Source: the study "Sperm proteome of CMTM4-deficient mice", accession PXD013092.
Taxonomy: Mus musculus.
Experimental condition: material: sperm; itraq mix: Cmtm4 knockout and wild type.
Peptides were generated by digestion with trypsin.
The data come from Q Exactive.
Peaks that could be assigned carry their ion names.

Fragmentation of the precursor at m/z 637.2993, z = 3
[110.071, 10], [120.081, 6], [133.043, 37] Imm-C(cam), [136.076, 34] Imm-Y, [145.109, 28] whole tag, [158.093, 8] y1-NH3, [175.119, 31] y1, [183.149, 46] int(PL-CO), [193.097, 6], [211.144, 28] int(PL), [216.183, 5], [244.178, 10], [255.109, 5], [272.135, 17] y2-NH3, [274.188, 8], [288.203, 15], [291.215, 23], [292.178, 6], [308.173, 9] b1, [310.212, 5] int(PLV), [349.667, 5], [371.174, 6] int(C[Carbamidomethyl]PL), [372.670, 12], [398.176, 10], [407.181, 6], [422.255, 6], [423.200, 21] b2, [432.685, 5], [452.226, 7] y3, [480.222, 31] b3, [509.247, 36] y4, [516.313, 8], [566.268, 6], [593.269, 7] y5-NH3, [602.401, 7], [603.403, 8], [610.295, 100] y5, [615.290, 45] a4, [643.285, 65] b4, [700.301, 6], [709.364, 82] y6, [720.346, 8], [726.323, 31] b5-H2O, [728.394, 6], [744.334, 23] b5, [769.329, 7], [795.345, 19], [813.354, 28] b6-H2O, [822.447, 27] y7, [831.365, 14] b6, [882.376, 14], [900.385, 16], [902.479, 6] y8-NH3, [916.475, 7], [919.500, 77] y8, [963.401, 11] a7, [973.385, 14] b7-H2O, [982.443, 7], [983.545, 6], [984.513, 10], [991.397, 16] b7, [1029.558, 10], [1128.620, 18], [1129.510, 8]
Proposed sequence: [iTRAQ4plex]-YDGYTSC[Carbamidomethyl]PLVTGYNR
Match confidence: secure, 99%
Modified residues: an iTRAQ 4-plex tag on the N-terminus and carbamidomethylation on C7
Elemental formula: C81[13C]3H124N21[15N]O27S
Calculated mass: 1908.8798 Da
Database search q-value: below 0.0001
Species: Mus musculus
Observed mass: 1908.876 Da